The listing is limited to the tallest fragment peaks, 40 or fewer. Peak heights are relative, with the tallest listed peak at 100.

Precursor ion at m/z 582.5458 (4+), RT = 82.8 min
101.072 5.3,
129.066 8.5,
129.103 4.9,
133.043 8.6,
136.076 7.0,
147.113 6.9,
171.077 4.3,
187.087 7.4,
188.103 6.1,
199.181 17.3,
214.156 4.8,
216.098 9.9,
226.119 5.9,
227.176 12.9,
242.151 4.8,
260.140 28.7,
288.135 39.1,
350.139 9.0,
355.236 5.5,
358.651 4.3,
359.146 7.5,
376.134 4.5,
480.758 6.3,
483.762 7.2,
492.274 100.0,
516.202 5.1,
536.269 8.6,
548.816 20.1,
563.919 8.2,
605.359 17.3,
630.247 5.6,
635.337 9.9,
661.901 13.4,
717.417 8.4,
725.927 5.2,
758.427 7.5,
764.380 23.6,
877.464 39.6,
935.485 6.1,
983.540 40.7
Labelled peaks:
* 147.113 = y1 +K
* 758.427 = y6
* 983.540 = y8 +PQ
* 492.274 = y8^2+
* 548.816 = y9^2+ +I
* 605.359 = y10^2+ +I
* 661.901 = y11^2+ +I
* 725.927 = y12^2+ +Q
* 216.098 = b2 +NT
* 516.202 = b5 +NDA
* 630.247 = b6 +N
* 129.103 = y1-18
* 483.762 = y8-17^2+
* 717.417 = y12-17^2+
* 188.103 = a2
* 199.181 = internal II-28
* 214.156 = internal QI-28
* 226.119 = internal PQ
* 227.176 = internal II
* 242.151 = internal QI
* 355.236 = internal QII
* 101.072 = imm. Q
* 133.043 = imm. C(cam)
Plausible peptides: {"NTNDANSC[+57.0215]QIIIPQNQVNRK": "99%"}
Mods: carbamidomethylation on C8
Calculated mass: 2326.1448 Da
Mass error: +4.0 ppm
Matched intensity: 59%
Bond coverage: 10 of 19
Measured neutral mass: 2326.154 Da
Order not fixed by the main ion series: N1-T2, N3-A5, S7-C8, P13-Q14, N15-R19

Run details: This one is from Homo sapiens. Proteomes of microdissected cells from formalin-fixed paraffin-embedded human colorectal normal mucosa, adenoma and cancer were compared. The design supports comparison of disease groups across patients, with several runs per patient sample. Recorded for this sample: material: colorectal tissue, microdissected cells (FFPE); clinical group: adenoma. The digest was prepared with trypsin. Fragment ions were generated by HCD.